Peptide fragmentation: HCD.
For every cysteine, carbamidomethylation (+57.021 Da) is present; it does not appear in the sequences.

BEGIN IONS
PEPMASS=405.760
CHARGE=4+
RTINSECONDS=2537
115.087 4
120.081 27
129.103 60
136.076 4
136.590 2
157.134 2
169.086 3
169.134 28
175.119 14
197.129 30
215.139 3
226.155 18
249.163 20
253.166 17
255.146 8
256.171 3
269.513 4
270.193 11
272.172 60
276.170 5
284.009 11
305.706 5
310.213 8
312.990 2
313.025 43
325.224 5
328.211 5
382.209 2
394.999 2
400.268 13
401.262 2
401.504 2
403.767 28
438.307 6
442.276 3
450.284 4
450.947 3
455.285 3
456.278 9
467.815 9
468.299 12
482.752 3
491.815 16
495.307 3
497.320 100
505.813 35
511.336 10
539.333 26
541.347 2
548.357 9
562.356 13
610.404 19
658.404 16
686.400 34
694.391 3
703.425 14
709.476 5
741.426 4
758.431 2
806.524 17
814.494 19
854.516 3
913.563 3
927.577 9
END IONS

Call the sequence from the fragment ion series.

The neutral mass calculated from the precursor m/z 405.760 and charge 4+ is 1619.011 Da.

Reading the y ions from the C-terminus, with water plus a proton (19.018) as the start:
y1 175.119: +156.101 = R
y2 272.172: +97.053 = P
y3 400.268: +128.096 = K
y4 497.320: +97.052 = P
y5 610.404: +113.084 = L/I
y6 709.476: +99.072 = V
y7 806.524: +97.048 = P
The whole peptide (MH+) lies 813.49 above the last y ion, matching an unread stretch

In the b series, reading runs from the N-terminus and begins at a proton (1.007):
b2 270.193: +269.186 = a gap that may be L/I + R (this step gives no order)
b4 468.299: +198.106 = a gap that may be P + T (this step gives no order)
b5 539.333: +71.034 = A
b6 686.400: +147.067 = F
b7 814.494: +128.094 = K

What the steps support is [gap 269.186][gap 198.106]AFKPVLPKPR; they leave the rest open. L is written for L/I.

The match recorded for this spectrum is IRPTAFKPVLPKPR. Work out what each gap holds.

269.186: IR, 269.185 by calculation
198.106: PT, 198.100 by calculation
Peptide mass: 1619.004 Da (calculated).

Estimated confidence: 99%
Interpreted peaks: 497.32 y4; 272.17 y2; 505.81 b9(2+); 686.40 b6; 197.13 internal-PV; 403.77 y7(2+); 169.13 internal-PV-28; 120.08 F immonium; 539.33 b5; 249.16 y4(2+); 610.40 y5; 814.49 b7; 226.16 internal-KP; 253.17 b2-17; 806.52 y7; 658.40 a6; 175.12 y1; 400.27 y3; 562.36 b10(2+); 468.30 b4; 270.19 b2; 511.34 a5; 467.82 y8(2+); 456.28 b8(2+); 310.21 internal-PVL; 255.15 y2-17; 438.31 internal-KPVL; 276.17 internal-FK; 709.48 y6; 325.22 internal-KPV; 305.71 y5(2+); 450.28 b12(3+); 269.51 y7(3+); 450.95 y12(3+); 401.50 p-17(4+); 541.35 y9(2+); 136.59 y2(2+)